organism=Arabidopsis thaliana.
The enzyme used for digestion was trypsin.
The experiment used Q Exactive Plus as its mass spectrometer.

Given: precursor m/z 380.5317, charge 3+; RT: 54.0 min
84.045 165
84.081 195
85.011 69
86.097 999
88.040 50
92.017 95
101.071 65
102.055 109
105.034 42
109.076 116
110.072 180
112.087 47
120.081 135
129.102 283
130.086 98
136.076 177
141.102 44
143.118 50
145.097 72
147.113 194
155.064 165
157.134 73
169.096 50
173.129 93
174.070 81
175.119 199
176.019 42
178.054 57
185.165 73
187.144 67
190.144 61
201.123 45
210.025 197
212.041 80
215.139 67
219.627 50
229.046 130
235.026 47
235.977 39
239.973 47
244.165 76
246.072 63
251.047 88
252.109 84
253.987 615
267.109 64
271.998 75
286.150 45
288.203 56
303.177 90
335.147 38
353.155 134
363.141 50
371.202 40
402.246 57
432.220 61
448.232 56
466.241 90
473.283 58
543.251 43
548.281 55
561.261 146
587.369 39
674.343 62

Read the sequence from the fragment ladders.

The precursor sits at m/z 380.5317 with charge 3+, so the neutral mass is 1138.573 Da.

The y ladder begins at 19.018 (water plus a proton) and is read from the C-terminus:
y1 175.119: +156.101 = R
y2 303.177: +128.058 = Q
y3 432.220: +129.043 = E
y4 561.261: +129.041 = E
y5 674.343: +113.082 = L/I
From: last y ion; to: whole peptide (MH+); difference: 465.24 = an unassigned stretch

Reading from the N-terminal end, the b series starts at a proton (1.007):
b2 252.109: +251.102 = tentatively H + N, order unknown
b3 353.155: +101.046 = T
b4 466.241: +113.086 = L/I

The steps fix (251.102 Da)TLLEEQR, where a mass stands for residues that they leave open. L is written for L/I.

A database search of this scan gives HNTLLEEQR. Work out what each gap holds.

Gap 251.102 -> HN (251.102)
Its calculated mass is 1138.573 Da, and the precursor gives 1138.573.

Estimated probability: 99%
Identified fragments: y1 (175.119); y2 (303.177); y3 (432.220); y4 (561.261); y5 (674.343); b2 (252.109); b3 (353.155); b4 (466.241); y2-17 (286.150); y4-18 (543.251); b3-18 (335.147); b4-18 (448.232); immonium E-18 (84.045); immonium L/I (86.097); immonium Q (101.071); immonium E (102.055); immonium H (110.072); immonium R-17 (112.087)